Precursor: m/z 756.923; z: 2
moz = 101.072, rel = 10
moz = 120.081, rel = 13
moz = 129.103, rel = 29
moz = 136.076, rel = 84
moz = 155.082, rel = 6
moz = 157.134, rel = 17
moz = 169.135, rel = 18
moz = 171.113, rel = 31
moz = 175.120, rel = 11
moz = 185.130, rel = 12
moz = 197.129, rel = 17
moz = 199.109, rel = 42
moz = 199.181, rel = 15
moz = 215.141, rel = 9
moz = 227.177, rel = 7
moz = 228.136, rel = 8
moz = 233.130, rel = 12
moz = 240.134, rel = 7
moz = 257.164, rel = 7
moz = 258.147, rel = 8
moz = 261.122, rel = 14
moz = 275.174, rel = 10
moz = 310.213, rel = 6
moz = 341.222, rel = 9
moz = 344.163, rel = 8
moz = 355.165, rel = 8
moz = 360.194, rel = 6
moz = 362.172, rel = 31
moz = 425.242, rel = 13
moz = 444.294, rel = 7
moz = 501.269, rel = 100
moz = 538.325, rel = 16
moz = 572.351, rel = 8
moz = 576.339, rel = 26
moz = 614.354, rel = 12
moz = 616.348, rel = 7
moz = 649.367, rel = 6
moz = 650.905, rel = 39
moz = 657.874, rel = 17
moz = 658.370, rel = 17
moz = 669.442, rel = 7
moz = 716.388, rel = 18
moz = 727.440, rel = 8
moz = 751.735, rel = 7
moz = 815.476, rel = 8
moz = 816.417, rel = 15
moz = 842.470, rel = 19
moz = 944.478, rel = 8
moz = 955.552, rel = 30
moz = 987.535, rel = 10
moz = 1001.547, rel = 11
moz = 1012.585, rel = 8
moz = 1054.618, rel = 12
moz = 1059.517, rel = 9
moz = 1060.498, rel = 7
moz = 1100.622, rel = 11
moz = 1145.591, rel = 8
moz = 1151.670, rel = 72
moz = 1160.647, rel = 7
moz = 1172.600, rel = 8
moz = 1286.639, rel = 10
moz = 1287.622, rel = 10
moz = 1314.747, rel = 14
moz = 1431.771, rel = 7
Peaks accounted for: 275.174 -> y2 | 501.269 -> y4 | 614.354 -> y5 | 727.440 -> y6 | 842.470 -> y7 | 955.552 -> y8 | 1054.618 -> y9 | 1151.670 -> y10 | 576.339 -> y10++ | 1314.747 -> y11 | 657.874 -> y11++ | 199.109 -> b2 | 362.172 -> b3 | 1012.585 -> b9 | 129.103 -> y1-H2O | 257.164 -> y2-H2O | 258.147 -> y2-NH3 | 649.367 -> y11-NH3++ | 344.163 -> b3-H2O | 171.113 -> a2 | 169.135 -> int(PV-CO) | 197.129 -> int(PV) | 199.181 -> int(LL-CO) | 227.177 -> int(LL) | 310.213 -> int(PVI) | 355.165 -> int(PEQ) | 360.194 -> int(YPV) | 425.242 -> int(PVID) | 538.325 -> int(PVIDL) | 101.072 -> immonium Q | 136.076 -> immonium Y | 658.370 -> y11++ iso1
Rank 1: TPYPVIDLLPEQK
Confidence: secure, 99%
Modifications: none
Formula: C71H113N15O21
Bond coverage: 9 of 12
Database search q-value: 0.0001

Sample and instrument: The biological material was derived from Desulfofundulus sp. TPOSR. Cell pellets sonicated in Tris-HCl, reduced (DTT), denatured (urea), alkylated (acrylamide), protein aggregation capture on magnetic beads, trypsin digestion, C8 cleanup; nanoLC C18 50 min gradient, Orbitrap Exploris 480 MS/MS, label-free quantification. Conditions of this sample: strain: TPOSR (DSM 110707); genome: GCF_011393055.1; material: cells; treatment: lactate (20 mM) as electron donor; time: mid-exponential phase. The peptides come from proteins digested with trypsin. Mass spectrometer Orbitrap Exploris 480, fragmentation HCD.